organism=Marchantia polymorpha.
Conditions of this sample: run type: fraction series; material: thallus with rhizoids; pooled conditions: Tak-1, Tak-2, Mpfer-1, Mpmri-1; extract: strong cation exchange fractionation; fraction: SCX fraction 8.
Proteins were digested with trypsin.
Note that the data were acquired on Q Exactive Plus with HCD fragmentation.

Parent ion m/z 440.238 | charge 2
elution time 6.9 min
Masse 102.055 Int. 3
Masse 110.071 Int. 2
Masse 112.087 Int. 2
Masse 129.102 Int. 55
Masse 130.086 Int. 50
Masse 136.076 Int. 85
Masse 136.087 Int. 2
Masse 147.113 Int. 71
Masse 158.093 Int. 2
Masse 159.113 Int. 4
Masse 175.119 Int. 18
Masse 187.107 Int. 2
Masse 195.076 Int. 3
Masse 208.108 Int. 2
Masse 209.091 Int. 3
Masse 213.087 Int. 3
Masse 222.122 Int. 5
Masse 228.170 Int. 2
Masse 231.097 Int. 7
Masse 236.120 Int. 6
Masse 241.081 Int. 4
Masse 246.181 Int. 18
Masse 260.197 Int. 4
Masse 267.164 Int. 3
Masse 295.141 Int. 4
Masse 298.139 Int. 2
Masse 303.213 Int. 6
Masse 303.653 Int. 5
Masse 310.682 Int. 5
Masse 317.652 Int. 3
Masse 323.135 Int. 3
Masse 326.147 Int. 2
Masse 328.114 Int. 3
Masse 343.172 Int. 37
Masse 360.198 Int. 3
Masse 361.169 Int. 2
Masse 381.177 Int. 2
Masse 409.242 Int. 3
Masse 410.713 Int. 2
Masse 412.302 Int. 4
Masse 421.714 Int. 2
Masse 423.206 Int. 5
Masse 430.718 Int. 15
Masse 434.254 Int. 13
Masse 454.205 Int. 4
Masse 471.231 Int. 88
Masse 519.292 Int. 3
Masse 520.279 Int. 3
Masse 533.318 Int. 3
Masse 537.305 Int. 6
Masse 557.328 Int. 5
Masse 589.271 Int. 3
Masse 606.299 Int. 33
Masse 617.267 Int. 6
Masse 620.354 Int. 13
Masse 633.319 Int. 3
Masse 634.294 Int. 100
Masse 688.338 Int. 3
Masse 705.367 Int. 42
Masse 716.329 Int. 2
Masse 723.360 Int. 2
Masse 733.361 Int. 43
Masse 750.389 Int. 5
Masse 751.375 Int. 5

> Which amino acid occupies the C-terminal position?
Lysine, symbol K.

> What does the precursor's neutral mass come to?
(m/z − 1.00728) × 2 = 878.461 Da.

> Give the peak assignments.
147.113 [y1 +K]; 246.181 [y2 +V]; 409.242 [y3 +Y]; 537.305 [y4 +Q]; 723.360 [y6 +AD]; 343.172 [b3 +RAD]; 471.231 [b4 +Q]; 236.120 [b4²⁺]; 634.294 [b5 +Y]; 317.652 [b5²⁺]; 733.361 [b6 +V]; 129.102 [y1-H2O]; 130.086 [y1-NH3]; 228.170 [y2-H2O]; 519.292 [y4-H2O]; 520.279 [y4-NH3]; 326.147 [b3-NH3]; 454.205 [b4-NH3]; 617.267 [b5-NH3]; 716.329 [b6-NH3]; 606.299 [a5]; 705.367 [a6]; 112.087 [immonium R-NH3]; 136.076 [immonium Y]

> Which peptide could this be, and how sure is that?
* RADQYVK (confidence 99%)